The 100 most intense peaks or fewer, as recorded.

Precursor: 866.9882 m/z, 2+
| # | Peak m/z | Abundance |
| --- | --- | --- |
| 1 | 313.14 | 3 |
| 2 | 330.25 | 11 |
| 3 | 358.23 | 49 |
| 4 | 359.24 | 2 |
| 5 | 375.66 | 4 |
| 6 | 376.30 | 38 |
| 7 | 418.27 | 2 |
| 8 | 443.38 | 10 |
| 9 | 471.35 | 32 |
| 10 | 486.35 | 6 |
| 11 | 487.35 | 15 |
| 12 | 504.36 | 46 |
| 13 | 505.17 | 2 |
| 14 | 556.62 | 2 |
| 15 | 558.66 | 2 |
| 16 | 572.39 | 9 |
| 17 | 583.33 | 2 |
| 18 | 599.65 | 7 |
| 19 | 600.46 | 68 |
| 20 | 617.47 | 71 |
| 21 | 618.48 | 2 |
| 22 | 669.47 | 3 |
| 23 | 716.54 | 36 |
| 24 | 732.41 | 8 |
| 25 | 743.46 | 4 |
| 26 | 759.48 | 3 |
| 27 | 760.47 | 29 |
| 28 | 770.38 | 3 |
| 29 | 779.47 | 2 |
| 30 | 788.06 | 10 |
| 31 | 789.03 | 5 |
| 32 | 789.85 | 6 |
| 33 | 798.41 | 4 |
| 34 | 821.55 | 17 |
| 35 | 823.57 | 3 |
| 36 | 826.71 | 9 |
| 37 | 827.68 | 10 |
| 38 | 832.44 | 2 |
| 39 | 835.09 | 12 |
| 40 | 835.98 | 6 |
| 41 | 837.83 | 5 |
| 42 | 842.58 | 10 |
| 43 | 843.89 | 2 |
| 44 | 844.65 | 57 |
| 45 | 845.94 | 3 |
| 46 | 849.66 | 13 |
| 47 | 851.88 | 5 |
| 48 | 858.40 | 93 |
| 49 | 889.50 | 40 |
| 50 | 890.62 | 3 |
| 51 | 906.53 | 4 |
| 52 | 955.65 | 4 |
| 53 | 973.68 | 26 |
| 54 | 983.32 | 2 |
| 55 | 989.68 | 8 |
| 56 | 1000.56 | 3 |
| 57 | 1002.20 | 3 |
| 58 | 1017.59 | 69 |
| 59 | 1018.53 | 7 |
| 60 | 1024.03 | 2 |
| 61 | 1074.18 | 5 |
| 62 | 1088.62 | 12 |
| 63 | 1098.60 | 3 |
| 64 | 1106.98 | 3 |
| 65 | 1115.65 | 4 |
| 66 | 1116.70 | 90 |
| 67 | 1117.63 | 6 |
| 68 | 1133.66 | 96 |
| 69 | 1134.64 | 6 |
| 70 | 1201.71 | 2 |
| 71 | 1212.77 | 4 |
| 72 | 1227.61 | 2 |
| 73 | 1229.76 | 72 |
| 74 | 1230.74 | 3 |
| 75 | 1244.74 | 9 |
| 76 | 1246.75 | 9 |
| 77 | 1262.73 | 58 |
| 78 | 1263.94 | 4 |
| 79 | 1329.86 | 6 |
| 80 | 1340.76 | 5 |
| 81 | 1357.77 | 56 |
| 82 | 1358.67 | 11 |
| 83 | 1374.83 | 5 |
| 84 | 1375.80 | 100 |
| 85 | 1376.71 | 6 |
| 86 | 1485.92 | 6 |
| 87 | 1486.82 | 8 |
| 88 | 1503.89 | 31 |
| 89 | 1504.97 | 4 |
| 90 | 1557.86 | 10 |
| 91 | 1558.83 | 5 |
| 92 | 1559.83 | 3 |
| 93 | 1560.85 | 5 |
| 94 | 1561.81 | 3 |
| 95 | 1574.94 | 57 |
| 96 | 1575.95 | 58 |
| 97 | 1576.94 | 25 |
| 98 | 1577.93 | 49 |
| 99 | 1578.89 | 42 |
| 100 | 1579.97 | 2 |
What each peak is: 376.30 y1, 504.36 y2, 617.47 y3, 716.54 y4, 844.65 y5, 973.68 y6, 1133.66 y7, 1262.73 y8, 1375.80 y9, 358.23 b1, 471.35 b2, 600.46 b3, 760.47 b4, 889.50 b5, 1017.59 b6, 1116.70 b7, 1229.76 b8, 1357.77 b9, 486.35 y2-H2O, 827.68 y5-NH3, 955.65 y6-H2O, 1115.65 y7-H2O, 1244.74 y8-H2O, 583.33 b3-NH3, 743.46 b4-NH3, 1000.56 b6-NH3, 1098.60 b7-H2O, 1212.77 b8-NH3, 1340.76 b9-NH3, 330.25 a1, 443.38 a2, 572.39 a3, 732.41 a4, 1088.62 a7, 1201.71 a8, 487.35 y2-NH3 or y6 2+, 858.40 precursor-H2O 2+, 505.17 y2 iso1, 618.48 y3 iso1, 890.62 b5 iso1, 1018.53 b6 iso1, 1117.63 b7 iso1, 1134.64 y7 iso1, 1230.74 b8 iso1, 1358.67 b9 iso1, 1376.71 y9 iso1
Shortlist: {"[TMT6plex]-QLEC[Carbamidomethyl]EQVLQK[TMT6plex]": "99%"}
Modifications: a TMT 6/10/11-plex tag on the N-terminus, carbamidomethylation on C4 and a TMT 6/10/11-plex tag on K10; Calculated mass: 1731.9595 Da; Precursor mass error: +1.4 ppm; Cleavages seen: 9 of 9; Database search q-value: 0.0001; Protein match: tRNA (uracil-5-)-methyltransferase homolog A (TRMT2A, Q8IZ69)

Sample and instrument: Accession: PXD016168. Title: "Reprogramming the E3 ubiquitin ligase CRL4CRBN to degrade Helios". Taxon: Homo sapiens. The digestion used trypsin. Spectra from Orbitrap Fusion Lumos, fragmentation method CID. Low-resolution MS/MS; allow 0.5 m/z on fragment masses.